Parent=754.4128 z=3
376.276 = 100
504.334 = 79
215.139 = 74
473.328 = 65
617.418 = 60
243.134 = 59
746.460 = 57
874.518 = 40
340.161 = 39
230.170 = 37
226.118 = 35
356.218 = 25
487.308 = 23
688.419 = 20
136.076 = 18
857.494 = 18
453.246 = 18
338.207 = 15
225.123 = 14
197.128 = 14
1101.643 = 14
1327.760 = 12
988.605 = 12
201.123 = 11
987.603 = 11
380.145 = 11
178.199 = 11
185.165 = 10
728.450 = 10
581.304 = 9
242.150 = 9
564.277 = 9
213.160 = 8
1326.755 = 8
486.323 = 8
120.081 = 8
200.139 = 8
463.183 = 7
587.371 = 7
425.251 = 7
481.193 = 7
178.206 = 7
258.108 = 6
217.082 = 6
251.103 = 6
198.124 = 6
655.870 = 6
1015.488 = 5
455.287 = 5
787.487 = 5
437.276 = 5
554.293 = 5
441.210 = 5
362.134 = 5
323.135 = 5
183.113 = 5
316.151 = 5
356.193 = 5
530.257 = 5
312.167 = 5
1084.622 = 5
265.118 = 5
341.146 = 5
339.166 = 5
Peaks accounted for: y1 (376.276); y2 (504.334); y3 (617.418); y4 (746.460); y5 (874.518); y6 (987.603); y7 (1101.643); y9 (1326.755); b2 (243.134); b3 (356.218); b4 (455.287); y2-H2O (486.323); y2-NH3 (487.308); y4-H2O (728.450); y5-NH3 (857.494); y7-NH3 (1084.622); b2-H2O (225.123); b3-H2O (338.207); b4-H2O (437.276); a2 (215.139); int. VT-H2O (183.113); int. IV-CO (185.165); int. PQ-CO (198.124); int. VT (201.123); int. IV (213.160); int. TD (217.082); int. PQ (226.118); int. LQ (242.150); int. QE (258.108); int. YT (265.118); int. VTD (316.151); int. PQN (340.161); int. QNL (356.193); int. TDY-H2O (362.134); int. TDY (380.145); int. TPQN (441.210); int. PQNL (453.246); int. TDYT (481.193); int. PQNLQ (581.304); immonium Y (136.076); tag ion (230.170); y6 isotope (988.605); y9 isotope (1327.760)
Sequence: EIIVTDYTPQNLQELQK(+229.16) (99%)
Elemental formula: C98[13C]4H166N23[15N]O33 | Monoisotopic mass: 2260.2154 Da | Precursor error: +0.5 ppm | Matched intensity: 81% | Bond coverage: 11 of 16 | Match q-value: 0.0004 | Source protein: Indolethylamine N-methyltransferase (Inmt, P40936) | Location: 81-97 | Organism: Mus musculus

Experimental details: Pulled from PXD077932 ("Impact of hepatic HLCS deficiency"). organism=Mus musculus. Sample details: run type: fraction series; material: liver; genotype: Hlcs floxed; time: 24 h fasted; tmt mix: eGFP-injected control and iCre-injected Hlcs liver knockout; fraction: 16. Protease for the digest: trypsin. Spectra were acquired by HCD fragmentation; the instrument was Orbitrap Fusion Lumos.